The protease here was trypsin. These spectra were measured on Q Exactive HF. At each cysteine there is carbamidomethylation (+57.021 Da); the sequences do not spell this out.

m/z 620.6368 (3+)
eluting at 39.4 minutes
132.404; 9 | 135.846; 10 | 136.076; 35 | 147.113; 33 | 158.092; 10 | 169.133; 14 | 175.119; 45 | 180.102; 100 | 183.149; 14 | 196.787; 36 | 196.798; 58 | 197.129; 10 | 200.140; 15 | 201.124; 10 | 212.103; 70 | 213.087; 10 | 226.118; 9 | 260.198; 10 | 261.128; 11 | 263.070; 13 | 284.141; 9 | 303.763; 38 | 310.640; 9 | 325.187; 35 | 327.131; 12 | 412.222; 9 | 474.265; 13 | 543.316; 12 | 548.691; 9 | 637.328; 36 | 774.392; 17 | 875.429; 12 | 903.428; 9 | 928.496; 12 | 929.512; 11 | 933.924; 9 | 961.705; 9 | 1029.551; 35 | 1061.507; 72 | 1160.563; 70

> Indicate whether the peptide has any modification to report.
Yes, it bears oxidation on M2.

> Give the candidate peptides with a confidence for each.
1) IM(ox)DPNIVGTEHYEVAR - 99%

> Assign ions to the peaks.
immonium Y 136.076, y1-NH3 158.092, y1 175.119, b2-CH4SO 197.129, b2 261.128, PNI internal 325.187, DPN internal 327.131, y4 474.265, y5 637.328, y6 774.392, y7 903.428, y9 1061.507, y10 1160.563

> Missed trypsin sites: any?
No.

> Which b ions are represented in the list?
b2.

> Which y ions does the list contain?
y1, y4, y5, y6, y7, y9 and y10.

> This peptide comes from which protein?
H(+)-transporting two-sector ATPase (ATP5F1B, A0A9L0TKA3), residues 409 to 424; the same sequence is also encoded elsewhere (other genes: 1).